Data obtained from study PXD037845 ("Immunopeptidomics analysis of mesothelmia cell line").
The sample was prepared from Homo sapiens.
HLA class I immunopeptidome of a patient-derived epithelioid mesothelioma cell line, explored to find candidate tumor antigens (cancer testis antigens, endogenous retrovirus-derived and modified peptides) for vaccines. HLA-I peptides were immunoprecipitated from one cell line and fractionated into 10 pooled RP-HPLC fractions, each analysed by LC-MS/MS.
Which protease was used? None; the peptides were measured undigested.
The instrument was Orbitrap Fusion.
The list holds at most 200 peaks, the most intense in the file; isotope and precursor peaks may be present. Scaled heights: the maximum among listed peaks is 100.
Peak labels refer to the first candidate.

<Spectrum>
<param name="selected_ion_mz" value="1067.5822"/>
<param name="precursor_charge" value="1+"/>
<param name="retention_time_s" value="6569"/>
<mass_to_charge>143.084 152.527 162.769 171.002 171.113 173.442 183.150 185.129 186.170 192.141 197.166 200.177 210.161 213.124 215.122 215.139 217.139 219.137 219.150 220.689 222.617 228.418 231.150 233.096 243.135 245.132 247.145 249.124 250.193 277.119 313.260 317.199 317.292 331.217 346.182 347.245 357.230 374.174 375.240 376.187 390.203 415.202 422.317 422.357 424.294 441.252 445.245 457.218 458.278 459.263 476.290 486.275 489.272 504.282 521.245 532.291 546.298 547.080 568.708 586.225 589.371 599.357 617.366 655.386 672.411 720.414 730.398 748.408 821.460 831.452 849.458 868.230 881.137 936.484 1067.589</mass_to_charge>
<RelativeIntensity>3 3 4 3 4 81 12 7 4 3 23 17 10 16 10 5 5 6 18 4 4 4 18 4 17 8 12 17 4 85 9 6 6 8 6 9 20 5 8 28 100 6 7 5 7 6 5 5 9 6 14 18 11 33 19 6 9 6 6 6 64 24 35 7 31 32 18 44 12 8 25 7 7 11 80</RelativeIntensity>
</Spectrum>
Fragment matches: 219.137 y2; 375.240 b3; 504.282 b4; 617.366 b5; 748.408 b6; 849.458 b7; 936.484 b8; 546.298 y5-H2O; 486.275 b4-H2O; 599.357 b5-H2O; 730.398 b6-H2O; 831.452 b7-H2O; 200.177 a2; 347.245 a3; 476.290 a4; 589.371 a5; 720.414 a6; 821.460 a7; 1067.589 prec; 346.182 LMT internal; 374.174 ELM internal; 376.187 VFE internal; 390.203 FEL internal; 489.272 VFEL internal; 521.245 FELM internal
Hits:
* KVFELMTSL | confident, 99%
Calculated mass: 1066.5733 Da
Share of listed intensity explained: 53%
Cleavages seen: 6 of 8
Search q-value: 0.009
From protein: Proteasome activator complex subunit 1 (PSME1, Q06323)
Observed mass: 1066.575 Da